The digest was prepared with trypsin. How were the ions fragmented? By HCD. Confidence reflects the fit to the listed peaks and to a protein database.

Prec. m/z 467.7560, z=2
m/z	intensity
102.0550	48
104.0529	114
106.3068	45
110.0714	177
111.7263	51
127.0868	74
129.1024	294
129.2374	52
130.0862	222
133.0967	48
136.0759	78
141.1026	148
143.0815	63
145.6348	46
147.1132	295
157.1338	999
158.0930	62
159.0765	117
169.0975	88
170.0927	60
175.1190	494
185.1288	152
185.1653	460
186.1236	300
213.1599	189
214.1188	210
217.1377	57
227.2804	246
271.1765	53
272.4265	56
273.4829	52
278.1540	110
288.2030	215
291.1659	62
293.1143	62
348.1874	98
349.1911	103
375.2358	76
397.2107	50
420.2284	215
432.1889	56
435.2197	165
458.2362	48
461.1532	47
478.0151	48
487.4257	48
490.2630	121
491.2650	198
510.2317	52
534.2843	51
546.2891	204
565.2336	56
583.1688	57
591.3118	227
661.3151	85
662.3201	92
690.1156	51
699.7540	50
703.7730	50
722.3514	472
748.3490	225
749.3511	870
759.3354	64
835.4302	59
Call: VLMGVSGSGK (almost certain)
PTMs: none
Chemical formula: C39H71N11O13S
Calculated monoisotopic mass: 933.4954 Da
Precursor error: +2.2 ppm
Ions assigned:
- imm(M), 104.05
- y_1-H2O, 129.10
- y_1-NH3, 130.09
- y_1, 147.11
- a_2, 185.17
- y_2-H2O, 186.12
- b_2, 213.16
- y_3, 291.17
- y_4, 348.19
- y_5, 435.22
- y_6, 534.28
- y_7, 591.31
- y_8, 722.35
- y_9, 835.43